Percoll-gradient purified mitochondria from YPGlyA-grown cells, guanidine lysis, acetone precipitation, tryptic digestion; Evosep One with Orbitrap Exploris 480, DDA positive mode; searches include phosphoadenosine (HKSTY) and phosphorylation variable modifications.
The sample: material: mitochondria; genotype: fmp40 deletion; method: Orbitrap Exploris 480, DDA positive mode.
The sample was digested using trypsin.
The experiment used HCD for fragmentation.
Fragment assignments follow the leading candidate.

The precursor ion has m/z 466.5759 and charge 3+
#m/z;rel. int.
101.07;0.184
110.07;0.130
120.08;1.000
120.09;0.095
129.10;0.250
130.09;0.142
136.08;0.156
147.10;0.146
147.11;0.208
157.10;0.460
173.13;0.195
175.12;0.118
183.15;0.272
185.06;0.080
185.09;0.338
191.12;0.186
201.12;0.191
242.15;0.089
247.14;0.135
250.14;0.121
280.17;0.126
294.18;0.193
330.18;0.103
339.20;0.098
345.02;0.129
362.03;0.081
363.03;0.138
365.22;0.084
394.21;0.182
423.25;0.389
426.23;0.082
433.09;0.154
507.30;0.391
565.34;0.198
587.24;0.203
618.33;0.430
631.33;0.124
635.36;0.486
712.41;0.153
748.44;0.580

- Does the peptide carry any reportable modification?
  No.

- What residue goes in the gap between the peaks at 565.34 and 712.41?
  Measured gap 147.07 versus residue mass 147.07: a match to phenylalanine (F).

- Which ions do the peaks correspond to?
  120.08: immonium F
129.10: y1-18
130.09: y1-17
147.11: y1
294.18: y2
365.22: y3
565.34: y5
587.24: b5
712.41: y6

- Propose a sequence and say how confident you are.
  * DDKNNVFSIAFK: near certain, 99%